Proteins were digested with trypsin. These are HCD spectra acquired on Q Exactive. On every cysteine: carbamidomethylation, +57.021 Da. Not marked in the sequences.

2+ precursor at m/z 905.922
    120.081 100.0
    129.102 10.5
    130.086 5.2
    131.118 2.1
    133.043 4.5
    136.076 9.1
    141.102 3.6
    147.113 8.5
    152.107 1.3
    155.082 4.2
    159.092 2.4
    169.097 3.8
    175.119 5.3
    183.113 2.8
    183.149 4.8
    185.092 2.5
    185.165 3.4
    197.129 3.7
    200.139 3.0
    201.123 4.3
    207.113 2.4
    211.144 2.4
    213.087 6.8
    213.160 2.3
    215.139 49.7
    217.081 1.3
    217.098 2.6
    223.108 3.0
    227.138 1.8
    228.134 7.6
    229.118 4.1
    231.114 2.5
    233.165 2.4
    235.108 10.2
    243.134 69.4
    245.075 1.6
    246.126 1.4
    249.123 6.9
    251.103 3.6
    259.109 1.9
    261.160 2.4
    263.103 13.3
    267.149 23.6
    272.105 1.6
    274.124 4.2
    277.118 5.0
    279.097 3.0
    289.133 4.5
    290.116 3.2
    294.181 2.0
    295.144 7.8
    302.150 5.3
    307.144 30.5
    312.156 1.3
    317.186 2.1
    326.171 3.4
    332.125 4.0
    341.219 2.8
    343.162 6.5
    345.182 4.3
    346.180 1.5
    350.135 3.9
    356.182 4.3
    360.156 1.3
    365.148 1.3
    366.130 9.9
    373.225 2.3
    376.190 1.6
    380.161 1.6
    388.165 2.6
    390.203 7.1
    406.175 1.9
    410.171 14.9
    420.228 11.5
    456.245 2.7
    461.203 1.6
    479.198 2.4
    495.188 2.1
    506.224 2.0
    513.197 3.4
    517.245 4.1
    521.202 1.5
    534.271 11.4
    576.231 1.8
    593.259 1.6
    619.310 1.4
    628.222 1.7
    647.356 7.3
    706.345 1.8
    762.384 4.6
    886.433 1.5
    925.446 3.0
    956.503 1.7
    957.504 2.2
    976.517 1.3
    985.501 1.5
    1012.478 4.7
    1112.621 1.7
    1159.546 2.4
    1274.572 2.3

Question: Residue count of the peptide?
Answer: A total of 14 residues.

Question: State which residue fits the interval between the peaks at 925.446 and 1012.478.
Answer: The gap comes to 87.032. The residue that fits is serine (S), residue mass 87.032.

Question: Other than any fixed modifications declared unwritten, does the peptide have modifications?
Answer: The answer is no.

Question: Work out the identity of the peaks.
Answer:
- 120.081: immonium F
- 129.102: y1-H2O
- 130.086: y1-NH3
- 133.043: immonium C(cam)
- 136.076: immonium Y
- 147.113: y1
- 200.139: internal LN-CO
- 201.123: internal DL-CO
- 207.113: internal FS-CO
- 215.139: a2
- 217.098: internal FS-H2O
- 223.108: internal SY-CO
- 228.134: internal LN
- 229.118: internal DL
- 235.108: internal FS
- 243.134: b2
- 246.126: internal LC-CO
- 249.123: internal EF-CO
- 251.103: internal SY
- 259.109: internal EF-H2O
- 263.103: internal FD
- 267.149: internal FF-CO
- 274.124: internal LC
- 277.118: internal EF
- 279.097: internal YD
- 289.133: y2-H2O
- 290.116: y2-NH3
- 295.144: internal FF
- 307.144: y2
- 332.125: internal DFS-H2O
- 341.219: internal LNL
- 343.162: internal DLN
- 350.135: internal DFS
- 366.130: internal SYD
- 388.165: internal NLC
- 390.203: b3
- 410.171: internal FFD
- 420.228: y3
- 456.245: internal DLNL
- 506.224: internal YDLN
- 513.197: internal DFSY
- 517.245: y4-NH3
- 534.271: y4
- 647.356: y5
- 762.384: y6
- 925.446: y7
- 1012.478: y8
- 1159.546: y9
- 1274.572: y10

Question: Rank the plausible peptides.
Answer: LEFFDFSYDLNLCK [near certain, 99%]

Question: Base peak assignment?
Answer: It is immonium F at m/z 120.081: the immonium ion of phenylalanine.

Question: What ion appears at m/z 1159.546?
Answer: That's y9 at m/z 1159.546, in other words the last 9 residues (FSYDLNLCK), charge 1+.

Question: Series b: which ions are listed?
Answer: b2 and b3.

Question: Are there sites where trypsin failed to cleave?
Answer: None.